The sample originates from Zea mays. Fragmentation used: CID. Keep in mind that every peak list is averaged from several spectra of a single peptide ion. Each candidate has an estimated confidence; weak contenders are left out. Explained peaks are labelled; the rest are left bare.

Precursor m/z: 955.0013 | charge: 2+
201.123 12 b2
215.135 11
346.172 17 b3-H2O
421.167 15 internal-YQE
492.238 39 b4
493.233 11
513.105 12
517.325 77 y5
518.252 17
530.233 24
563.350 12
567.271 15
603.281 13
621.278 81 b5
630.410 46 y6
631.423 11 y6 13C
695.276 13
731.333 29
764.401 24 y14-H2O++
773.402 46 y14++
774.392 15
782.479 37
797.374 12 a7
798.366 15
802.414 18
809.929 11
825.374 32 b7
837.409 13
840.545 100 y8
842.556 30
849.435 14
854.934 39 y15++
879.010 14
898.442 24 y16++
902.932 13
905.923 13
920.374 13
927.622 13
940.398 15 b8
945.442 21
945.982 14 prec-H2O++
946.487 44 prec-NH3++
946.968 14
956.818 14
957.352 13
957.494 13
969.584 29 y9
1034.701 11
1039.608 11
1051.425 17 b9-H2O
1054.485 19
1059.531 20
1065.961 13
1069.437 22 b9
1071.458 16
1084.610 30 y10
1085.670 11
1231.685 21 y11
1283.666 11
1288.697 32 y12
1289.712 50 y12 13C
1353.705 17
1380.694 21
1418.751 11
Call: ISYQEGFDEPIIGSILK 0.99
Modifications: none
Elemental formula: C88H137N19O28
Calculated mass: 1907.9880 Da
Intensity explained: 58%
Backbone bonds with an ion: 11 of 16
Order taken from the database: P10-I11, G13-K17